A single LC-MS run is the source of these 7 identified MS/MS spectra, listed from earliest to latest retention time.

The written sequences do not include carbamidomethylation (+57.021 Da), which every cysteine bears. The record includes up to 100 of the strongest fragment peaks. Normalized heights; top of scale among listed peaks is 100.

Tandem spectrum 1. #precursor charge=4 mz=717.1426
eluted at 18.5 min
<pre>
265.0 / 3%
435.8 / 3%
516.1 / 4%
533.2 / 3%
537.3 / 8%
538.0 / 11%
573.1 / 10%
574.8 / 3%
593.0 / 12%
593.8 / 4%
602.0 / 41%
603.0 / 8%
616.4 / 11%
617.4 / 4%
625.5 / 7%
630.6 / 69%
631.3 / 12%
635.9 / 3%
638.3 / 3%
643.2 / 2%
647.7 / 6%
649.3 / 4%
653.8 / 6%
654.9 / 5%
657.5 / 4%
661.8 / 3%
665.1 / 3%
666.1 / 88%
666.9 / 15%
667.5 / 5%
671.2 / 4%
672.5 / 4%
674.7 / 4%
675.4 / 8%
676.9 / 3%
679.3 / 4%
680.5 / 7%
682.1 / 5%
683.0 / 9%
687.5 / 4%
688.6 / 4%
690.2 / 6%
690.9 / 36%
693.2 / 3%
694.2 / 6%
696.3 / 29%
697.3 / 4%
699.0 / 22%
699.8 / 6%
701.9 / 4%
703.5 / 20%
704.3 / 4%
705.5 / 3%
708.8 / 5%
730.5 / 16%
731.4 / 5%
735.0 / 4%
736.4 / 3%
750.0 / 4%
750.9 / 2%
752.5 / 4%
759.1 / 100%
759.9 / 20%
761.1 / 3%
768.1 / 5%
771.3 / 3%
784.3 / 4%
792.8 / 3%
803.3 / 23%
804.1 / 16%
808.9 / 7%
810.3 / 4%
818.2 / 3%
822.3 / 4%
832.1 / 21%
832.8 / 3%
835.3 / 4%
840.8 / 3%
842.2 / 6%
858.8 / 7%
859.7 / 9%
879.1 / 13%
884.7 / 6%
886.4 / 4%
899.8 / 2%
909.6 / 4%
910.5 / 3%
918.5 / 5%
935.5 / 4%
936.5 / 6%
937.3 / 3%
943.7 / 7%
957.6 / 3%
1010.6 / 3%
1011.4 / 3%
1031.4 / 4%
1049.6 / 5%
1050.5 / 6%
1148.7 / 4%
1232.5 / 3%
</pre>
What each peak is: 537.3 = y10++ | 602.0 = y11++ +E | 630.6 = y12++ +G | 666.1 = y13++ +A | 730.5 = y14++ +E | 759.1 = y15++ +G | 736.4 = b7 | 835.3 = b8 +V | 936.5 = b9 +T | 1049.6 = b10 +I | 1148.7 = b11 +V | 703.5 = b14++ +TVG | 803.3 = b16++ +EA | 832.1 = b17++ +G | 573.1 = b6 or y17+++ | 937.3 = b9 iso1
Match: VIEGSSYVTIVTVGEAGEPHPIIVGNVK at M+1 [99%]
PTMs: none
Elemental formula: C129H210N32O41

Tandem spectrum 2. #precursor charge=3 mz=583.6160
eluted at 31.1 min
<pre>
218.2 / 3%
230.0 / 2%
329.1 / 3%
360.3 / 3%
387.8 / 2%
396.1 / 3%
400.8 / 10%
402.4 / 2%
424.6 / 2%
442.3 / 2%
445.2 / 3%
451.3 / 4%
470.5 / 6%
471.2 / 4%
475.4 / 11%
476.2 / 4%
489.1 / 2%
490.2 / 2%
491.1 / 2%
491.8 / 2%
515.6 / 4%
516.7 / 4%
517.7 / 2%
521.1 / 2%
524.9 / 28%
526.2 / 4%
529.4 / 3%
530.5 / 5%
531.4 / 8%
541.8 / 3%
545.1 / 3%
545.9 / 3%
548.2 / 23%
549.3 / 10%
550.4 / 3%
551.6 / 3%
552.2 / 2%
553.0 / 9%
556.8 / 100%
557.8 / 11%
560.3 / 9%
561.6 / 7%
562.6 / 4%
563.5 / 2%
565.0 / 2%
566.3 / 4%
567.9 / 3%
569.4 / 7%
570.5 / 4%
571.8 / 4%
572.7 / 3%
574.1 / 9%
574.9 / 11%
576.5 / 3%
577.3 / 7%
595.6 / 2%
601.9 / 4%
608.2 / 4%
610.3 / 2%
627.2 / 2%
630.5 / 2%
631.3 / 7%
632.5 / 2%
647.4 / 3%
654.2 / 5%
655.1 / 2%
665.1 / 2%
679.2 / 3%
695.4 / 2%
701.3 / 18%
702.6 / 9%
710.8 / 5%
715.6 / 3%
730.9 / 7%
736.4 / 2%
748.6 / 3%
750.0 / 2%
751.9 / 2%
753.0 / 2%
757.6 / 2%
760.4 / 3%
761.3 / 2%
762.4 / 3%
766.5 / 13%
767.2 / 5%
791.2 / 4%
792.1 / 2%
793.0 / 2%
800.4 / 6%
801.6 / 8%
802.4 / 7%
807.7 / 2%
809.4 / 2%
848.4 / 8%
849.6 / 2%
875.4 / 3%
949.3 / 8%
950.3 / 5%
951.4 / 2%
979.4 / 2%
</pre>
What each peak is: 218.2 = y2 +AK | 360.3 = y4 +AA | 560.3 = y6 +AQ(deam) | 631.3 = y7 +A | 848.4 = y9 +GC | 949.3 = y10 +T | 475.4 = y10++ | 524.9 = y11++ +V | 574.1 = y12++ +V | 710.8 = y14++ +IC | 230.0 = b2 +ND | 329.1 = b3 +V | 701.3 = b6 +ICV | 800.4 = b7 +V | 400.8 = b7++ | 766.5 = b15++ | 632.5 = y7 iso1 | 849.6 = y9 iso1 | 950.3 = y10 iso1
Match: NDVICVVTGCAAQ(deam)AAAK [98%]
PTMs: deamidation on Q13
Elemental formula: C71H121N21O26S2
Precursor error: +1.6 ppm

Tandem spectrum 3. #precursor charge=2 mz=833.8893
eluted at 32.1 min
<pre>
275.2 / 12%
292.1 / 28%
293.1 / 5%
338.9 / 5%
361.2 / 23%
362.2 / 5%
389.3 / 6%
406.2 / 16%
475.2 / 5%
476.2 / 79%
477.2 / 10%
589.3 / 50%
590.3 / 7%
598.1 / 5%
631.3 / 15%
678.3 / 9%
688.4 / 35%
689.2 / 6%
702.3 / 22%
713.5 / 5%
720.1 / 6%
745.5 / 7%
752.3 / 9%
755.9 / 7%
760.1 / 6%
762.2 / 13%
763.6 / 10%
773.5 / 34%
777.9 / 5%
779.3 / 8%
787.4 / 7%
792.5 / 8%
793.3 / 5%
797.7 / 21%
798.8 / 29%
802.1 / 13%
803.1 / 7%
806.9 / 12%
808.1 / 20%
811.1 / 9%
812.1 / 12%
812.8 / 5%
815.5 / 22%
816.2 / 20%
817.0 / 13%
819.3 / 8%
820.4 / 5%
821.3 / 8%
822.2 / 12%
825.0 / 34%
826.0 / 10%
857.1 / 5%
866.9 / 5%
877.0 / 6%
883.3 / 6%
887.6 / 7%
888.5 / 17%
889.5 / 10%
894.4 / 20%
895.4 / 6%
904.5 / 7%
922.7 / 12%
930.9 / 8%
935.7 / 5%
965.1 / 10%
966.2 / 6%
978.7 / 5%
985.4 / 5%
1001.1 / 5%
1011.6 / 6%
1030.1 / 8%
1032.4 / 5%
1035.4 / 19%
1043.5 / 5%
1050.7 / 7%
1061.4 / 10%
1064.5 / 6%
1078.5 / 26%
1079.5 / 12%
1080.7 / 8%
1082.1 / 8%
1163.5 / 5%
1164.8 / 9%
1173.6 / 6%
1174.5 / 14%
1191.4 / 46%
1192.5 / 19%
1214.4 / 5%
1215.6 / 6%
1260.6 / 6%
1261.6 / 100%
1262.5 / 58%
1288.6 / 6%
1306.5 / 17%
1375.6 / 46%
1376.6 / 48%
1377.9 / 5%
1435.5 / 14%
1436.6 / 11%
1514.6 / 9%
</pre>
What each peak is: 361.2 = y3 +EGR | 476.2 = y4 +N(deam) | 589.3 = y5 +L | 702.3 = y6 +L | 773.5 = y7 +A | 888.5 = y8 +D | 1035.4 = y9 +F | 1261.6 = y11 +PE | 631.3 = y11++ | 1375.6 = y12 +N | 688.4 = y12++ | 752.3 = y13++ +Q | 292.1 = b2 +YQ | 406.2 = b3 +N | 779.3 = b6 +PEF | 894.4 = b7 +D | 1078.5 = b9 +AL | 1191.4 = b10 +L | 1306.5 = b11 +N(deam) | 1435.5 = b12 +E | 275.2 = b2-NH3 | 389.3 = b3-NH3 | 762.2 = b6-NH3 | 1061.4 = b9-NH3 | 1173.6 = b10-H2O | 1174.5 = b10-NH3 | 1288.6 = b11-H2O | 475.2 = a4 | 1163.5 = a10 | 825.0 = precursor-H2O++ | 362.2 = y3 iso1 | 477.2 = y4 iso1 | 590.3 = y5 iso1 | 889.5 = y8 iso1 | 895.4 = b7 iso1 | 1079.5 = b9 iso1 | 1192.5 = b10 iso1 | 1262.5 = y11 iso1 | 1376.6 = y12 iso1 | 1436.6 = b12 iso1
Match: YQNPEFDALLN(deam)EGR [98%]
PTMs: deamidation on N11
Elemental formula: C73H107N19O26
Precursor error: +0.3 ppm

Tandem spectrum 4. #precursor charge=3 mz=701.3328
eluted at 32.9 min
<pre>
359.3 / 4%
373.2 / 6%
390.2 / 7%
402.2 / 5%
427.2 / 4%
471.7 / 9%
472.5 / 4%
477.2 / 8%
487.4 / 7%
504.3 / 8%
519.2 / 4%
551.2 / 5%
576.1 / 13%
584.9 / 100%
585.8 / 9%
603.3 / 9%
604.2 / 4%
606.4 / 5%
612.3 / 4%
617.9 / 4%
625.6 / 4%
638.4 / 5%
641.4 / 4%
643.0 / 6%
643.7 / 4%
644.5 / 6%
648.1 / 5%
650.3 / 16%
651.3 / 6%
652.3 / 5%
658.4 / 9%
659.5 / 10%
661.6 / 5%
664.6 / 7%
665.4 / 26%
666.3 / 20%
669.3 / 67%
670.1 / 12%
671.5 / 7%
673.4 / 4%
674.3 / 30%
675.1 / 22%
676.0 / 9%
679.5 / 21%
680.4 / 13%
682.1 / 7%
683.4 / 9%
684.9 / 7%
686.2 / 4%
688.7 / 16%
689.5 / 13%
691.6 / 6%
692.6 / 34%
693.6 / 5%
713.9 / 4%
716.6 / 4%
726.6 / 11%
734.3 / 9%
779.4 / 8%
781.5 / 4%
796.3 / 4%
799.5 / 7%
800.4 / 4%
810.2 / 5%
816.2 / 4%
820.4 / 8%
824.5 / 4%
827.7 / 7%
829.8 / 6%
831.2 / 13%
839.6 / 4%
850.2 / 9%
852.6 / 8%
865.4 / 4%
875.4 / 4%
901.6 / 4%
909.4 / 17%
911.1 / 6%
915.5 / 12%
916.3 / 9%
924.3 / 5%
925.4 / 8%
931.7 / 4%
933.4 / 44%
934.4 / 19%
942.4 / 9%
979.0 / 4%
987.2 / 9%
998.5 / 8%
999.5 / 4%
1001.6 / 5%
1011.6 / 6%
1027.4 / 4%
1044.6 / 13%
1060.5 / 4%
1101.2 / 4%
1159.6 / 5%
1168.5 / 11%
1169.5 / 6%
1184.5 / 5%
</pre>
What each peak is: 373.2 = y3 +PEK | 650.3 = y5 +YN | 779.4 = y6 +E | 942.4 = y7 +Y | 471.7 = y7++ | 1168.5 = y9 +PE | 584.9 = y9++ | 909.4 = y15++ | 504.3 = b5 | 820.4 = b8 +NDS | 933.4 = b9 +L | 1159.6 = b11 +PE | 726.6 = b13++ +YE | 651.3 = y5 iso1 | 934.4 = b9 iso1 | 1169.5 = y9 iso1
Match: GLLGYNDSLPEYEYNPEK at M+1 [99%]
PTMs: none
Elemental formula: C95H137N21O33

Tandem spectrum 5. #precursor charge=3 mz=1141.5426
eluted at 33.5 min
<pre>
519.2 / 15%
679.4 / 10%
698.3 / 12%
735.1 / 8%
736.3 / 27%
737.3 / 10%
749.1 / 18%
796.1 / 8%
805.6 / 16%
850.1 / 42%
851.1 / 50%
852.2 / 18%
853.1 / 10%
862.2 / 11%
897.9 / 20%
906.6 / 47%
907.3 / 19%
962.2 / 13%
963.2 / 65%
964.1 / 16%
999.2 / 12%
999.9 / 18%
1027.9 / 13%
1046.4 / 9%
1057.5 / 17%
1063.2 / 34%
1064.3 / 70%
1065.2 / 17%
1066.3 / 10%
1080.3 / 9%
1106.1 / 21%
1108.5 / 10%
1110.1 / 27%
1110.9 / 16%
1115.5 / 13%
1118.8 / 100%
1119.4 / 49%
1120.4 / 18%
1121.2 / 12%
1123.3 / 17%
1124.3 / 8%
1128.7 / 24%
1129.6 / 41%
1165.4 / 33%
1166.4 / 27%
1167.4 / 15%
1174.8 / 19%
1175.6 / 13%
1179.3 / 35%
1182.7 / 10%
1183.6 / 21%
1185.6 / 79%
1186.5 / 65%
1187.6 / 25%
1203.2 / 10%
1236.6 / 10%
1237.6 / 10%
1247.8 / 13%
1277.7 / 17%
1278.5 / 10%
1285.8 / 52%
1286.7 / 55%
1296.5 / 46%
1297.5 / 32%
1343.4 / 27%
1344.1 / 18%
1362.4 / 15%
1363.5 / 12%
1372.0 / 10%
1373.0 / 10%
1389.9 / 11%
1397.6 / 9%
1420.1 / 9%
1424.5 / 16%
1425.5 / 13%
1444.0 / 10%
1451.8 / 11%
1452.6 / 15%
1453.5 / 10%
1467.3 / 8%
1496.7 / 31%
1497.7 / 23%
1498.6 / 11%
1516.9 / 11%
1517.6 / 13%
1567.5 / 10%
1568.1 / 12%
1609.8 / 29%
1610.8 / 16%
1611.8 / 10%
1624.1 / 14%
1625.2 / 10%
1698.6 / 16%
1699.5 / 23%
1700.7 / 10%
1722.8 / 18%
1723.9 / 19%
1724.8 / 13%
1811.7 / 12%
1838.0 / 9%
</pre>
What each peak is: 519.2 = y4 | 679.4 = y5 +C | 736.3 = y6 +G | 851.1 = y7 +D | 1064.3 = y9 +NV | 1165.4 = y10 +T | 1296.5 = y11 +M | 1424.5 = y13 +GA | 1698.6 = y15 +NC | 850.1 = y15++ | 1811.7 = y16 +I | 906.6 = y16++ | 963.2 = y17++ +I | 1118.8 = y20++ +PDV | 1247.8 = y22++ +EE | 698.3 = b7 | 1185.6 = b11 | 1397.6 = b13 +PD | 1496.7 = b14 +V | 749.1 = b14++ | 1609.8 = b15 +I | 805.6 = b15++ | 1722.8 = b16 +I | 862.2 = b16++ | 999.2 = b18++ +NC | 1027.9 = b19++ +G | 1063.2 = b20++ +A | 1128.7 = b21++ +M | 1179.3 = b22++ +T | 1285.8 = b24++ +NV | 1343.4 = b25++ +D | 1451.8 = b27++ +GC | 1046.4 = y9-H2O | 737.3 = y6 iso1 | 852.2 = y7 iso1 | 1065.2 = y9 iso1 | 1166.4 = y10 iso1 | 1186.5 = b11 iso1 | 1297.5 = y11 iso1 | 1425.5 = y13 iso1 | 1497.7 = b14 iso1 | 1610.8 = b15 iso1 | 1723.9 = b16 iso1
Match: AAISEIITKEEPDVIINCGAMTNVDGCETNR at M+2 [95%]
PTMs: only the fixed ones
Elemental formula: C140H234N40O53S3

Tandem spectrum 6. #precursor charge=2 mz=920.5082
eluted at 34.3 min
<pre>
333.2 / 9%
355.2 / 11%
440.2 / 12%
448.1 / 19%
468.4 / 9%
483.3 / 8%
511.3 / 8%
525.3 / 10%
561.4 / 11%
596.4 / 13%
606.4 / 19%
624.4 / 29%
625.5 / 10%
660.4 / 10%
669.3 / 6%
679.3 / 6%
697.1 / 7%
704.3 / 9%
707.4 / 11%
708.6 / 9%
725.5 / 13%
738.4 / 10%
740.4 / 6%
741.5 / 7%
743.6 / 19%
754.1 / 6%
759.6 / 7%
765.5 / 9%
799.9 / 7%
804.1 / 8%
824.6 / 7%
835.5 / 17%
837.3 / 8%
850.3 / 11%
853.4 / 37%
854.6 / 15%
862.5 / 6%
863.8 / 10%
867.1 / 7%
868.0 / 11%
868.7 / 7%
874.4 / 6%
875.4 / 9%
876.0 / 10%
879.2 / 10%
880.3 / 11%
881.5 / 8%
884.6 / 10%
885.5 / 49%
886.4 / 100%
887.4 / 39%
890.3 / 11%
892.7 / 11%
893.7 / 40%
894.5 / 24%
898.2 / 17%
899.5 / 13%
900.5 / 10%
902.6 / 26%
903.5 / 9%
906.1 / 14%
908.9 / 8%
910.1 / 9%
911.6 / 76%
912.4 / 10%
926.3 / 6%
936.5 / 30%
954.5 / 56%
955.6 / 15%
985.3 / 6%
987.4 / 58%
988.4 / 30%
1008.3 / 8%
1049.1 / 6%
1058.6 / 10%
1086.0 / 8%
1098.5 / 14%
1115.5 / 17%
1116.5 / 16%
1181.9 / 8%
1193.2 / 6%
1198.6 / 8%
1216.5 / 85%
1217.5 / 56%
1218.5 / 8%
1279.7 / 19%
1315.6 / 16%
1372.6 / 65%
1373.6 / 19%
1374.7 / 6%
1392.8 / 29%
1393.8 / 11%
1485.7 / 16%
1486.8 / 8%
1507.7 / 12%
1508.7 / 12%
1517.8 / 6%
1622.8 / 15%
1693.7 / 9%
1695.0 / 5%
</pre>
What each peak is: 333.2 = y3 +N(deam)AK | 448.1 = y4 +D | 561.4 = y5 +L | 660.4 = y6 +V | 886.4 = y8 +PE | 987.4 = y9 +T | 1115.5 = y10 +Q | 1216.5 = y11 +T | 1315.6 = y12 +V | 1372.6 = y13 +G | 1485.7 = y14 +L | 799.9 = y15++ +L | 355.2 = b4 | 468.4 = b5 +L | 525.3 = b6 +G | 624.4 = b7 +V | 853.4 = b9 +TQ | 954.5 = b10 +T | 1279.7 = b13 +PEV | 1392.8 = b14 +L | 1507.7 = b15 +D | 1622.8 = b16 +N(deam) | 1198.6 = y11-H2O | 707.4 = b8-H2O | 835.5 = b9-H2O | 936.5 = b10-H2O | 440.2 = a5 | 596.4 = a7 | 911.6 = precursor-H2O++ | 625.5 = b7 iso1 | 887.4 = y8 iso1 | 955.6 = b10 iso1 | 988.4 = y9 iso1 | 1217.5 = y11 iso1 | 1373.6 = y13 iso1 | 1393.8 = b14 iso1 | 1486.8 = y14 iso1 | 1508.7 = b15 iso1
Match: ALGLLGVTQTPEVLDN(deam)AK [98%]
PTMs: deamidation on N16
Elemental formula: C81H138N20O28
Precursor error: +1.6 ppm

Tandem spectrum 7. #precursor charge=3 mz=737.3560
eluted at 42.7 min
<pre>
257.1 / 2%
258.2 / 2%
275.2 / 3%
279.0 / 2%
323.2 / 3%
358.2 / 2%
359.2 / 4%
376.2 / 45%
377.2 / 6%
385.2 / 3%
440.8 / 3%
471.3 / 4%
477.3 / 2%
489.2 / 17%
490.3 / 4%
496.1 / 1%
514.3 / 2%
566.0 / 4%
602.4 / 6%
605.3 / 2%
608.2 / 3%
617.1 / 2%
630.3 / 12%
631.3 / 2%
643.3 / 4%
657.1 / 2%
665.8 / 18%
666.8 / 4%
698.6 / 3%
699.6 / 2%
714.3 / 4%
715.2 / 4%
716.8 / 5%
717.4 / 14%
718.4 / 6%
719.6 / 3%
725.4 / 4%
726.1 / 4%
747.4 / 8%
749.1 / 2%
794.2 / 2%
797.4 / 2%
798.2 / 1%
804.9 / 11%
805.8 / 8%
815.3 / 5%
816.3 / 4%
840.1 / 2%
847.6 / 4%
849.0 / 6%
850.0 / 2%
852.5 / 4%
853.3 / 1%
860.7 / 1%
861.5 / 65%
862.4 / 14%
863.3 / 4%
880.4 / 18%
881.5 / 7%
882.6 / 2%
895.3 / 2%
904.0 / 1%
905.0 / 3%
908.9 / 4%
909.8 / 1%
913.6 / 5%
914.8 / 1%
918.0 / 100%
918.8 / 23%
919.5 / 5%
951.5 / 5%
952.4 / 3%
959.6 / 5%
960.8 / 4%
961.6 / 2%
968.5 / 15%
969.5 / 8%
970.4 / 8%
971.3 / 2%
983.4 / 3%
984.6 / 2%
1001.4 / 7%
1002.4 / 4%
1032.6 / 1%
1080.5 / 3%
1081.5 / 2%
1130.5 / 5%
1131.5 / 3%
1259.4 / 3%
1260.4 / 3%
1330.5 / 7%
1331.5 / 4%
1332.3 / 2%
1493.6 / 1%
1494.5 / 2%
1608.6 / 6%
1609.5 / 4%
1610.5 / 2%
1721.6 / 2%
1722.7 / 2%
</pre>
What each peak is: 275.2 = y2 +QK | 376.2 = y3 +T | 489.2 = y4 +I | 602.4 = y5 +L | 717.4 = y6 +D | 880.4 = y7 +Y | 440.8 = y7++ | 951.5 = y8 +A | 1080.5 = y9 +E | 605.3 = y10++ +E | 749.1 = y12++ +TW | 849.0 = y14++ +EA | 913.6 = y15++ +E | 385.2 = b4 | 514.3 = b5 +E | 643.3 = b6 +E | 714.3 = b7 +A | 815.3 = b8 +T | 1001.4 = b9 +W | 1130.5 = b10 +E | 1259.4 = b11 +E | 630.3 = b11++ | 1330.5 = b12 +A | 665.8 = b12++ | 1493.6 = b13 +Y | 747.4 = b13++ | 1608.6 = b14 +D | 804.9 = b14++ | 1721.6 = b15 +L | 861.5 = b15++ | 918.0 = b16++ +I | 968.5 = b17++ +T | 471.3 = y4-H2O | 983.4 = b9-H2O | 908.9 = b16-H2O++ | 377.2 = y3 iso1 | 490.3 = y4 iso1 | 718.4 = y6 iso1 | 816.3 = b8 iso1 | 881.5 = y7 iso1 | 952.4 = y8 iso1 | 1002.4 = b9 iso1 | 1081.5 = y9 iso1 | 1131.5 = b10 iso1 | 1331.5 = b12 iso1 | 1494.5 = b13 iso1 | 1609.5 = b14 iso1 | 1722.7 = b15 iso1
Match: N(deam)GVLEEATWEEAYDLITQK [95%]
PTMs: deamidation on N1
Elemental formula: C98H148N22O36
Precursor error: +1.6 ppm

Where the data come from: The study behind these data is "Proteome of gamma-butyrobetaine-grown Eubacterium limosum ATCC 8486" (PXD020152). Derived from Eubacterium limosum. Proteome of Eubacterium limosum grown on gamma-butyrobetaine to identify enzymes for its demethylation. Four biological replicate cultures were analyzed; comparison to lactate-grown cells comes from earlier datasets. The sample: strain: ATCC 8486; genome: CP019962.1; material: cells; treatment: gamma-butyrobetaine as growth substrate; dose: 50 mM; medium: defined anaerobic low salt medium. Proteolysis: trypsin. These spectra were measured on Orbitrap Fusion. The fragment scans are low resolution (about ±0.5 m/z).